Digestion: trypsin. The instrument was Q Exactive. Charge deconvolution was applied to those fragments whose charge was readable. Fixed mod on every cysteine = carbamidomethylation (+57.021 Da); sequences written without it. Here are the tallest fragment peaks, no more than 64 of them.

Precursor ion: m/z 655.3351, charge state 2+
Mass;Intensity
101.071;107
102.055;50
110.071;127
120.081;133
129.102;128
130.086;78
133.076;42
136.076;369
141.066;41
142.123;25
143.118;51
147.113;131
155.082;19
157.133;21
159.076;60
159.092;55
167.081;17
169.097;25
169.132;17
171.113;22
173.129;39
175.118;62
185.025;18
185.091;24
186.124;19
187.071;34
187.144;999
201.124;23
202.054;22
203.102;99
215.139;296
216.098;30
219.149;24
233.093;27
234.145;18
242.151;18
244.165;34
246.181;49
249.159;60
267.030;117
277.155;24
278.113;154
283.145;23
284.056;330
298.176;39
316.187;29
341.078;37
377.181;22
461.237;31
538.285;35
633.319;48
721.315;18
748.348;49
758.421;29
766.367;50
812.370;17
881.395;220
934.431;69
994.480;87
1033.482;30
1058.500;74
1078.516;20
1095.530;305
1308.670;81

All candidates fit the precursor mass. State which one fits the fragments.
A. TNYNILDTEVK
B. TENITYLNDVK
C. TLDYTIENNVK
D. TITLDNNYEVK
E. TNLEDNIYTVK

Answer: D

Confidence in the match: near certain
Labelled peaks: 102.055 (immonium E), 129.102 (y(1)-H2O+), 130.086 (y(1)-NH3+), 136.076 (immonium Y), 147.113 (y(1)+), 187.144 (a(2)+), 215.139 (b(2)+), 246.181 (y(2)+), 278.113 (NY internal), 298.176 (b(3)-H2O+), 316.187 (b(3)+), 538.285 (y(4)+), 766.367 (y(6)+), 881.395 (y(7)+), 994.480 (y(8)+), 1078.516 (y(9)-NH3+), 1095.530 (y(9)+)